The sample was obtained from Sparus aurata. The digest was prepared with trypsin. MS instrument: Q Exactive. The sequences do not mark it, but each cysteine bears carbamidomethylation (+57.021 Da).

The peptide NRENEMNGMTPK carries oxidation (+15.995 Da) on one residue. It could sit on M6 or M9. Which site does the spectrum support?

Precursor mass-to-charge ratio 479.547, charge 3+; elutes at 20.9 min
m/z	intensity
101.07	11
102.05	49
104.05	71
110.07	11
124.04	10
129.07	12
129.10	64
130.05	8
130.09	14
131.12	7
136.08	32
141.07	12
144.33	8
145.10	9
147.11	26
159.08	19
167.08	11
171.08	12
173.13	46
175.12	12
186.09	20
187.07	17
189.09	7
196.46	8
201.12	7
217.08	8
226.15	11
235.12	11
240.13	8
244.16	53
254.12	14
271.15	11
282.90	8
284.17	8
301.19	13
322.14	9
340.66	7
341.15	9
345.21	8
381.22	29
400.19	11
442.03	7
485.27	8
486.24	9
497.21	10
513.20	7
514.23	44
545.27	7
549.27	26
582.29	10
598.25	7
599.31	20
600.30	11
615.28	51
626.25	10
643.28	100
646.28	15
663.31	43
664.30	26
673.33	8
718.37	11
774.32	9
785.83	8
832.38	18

Compatible with y5 at 549.27, y6 at 663.31 and b6 at 774.32: M9. Not compatible: M6. So it is M9: NRENEMNGM[Oxidation]TPK.

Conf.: confident
Interpreted peaks: {"102.05": "immonium E", "104.05": "immonium M", "129.10": "y1-H2O", "130.09": "y1-NH3", "147.11": "y1", "226.15": "y2-H2O", "244.16": "y2", "254.12": "b2-NH3", "271.15": "b2", "322.14": "b5++", "345.21": "y3", "400.19": "b3", "485.27": "y5-CH4SO", "486.24": "a4", "497.21": "b4-NH3", "514.23": "b4", "549.27": "y5", "599.31": "y6-CH4SO", "615.28": "a5", "626.25": "b5-NH3", "643.28": "b5", "646.28": "y6-NH3", "663.31": "y6", "774.32": "b6"}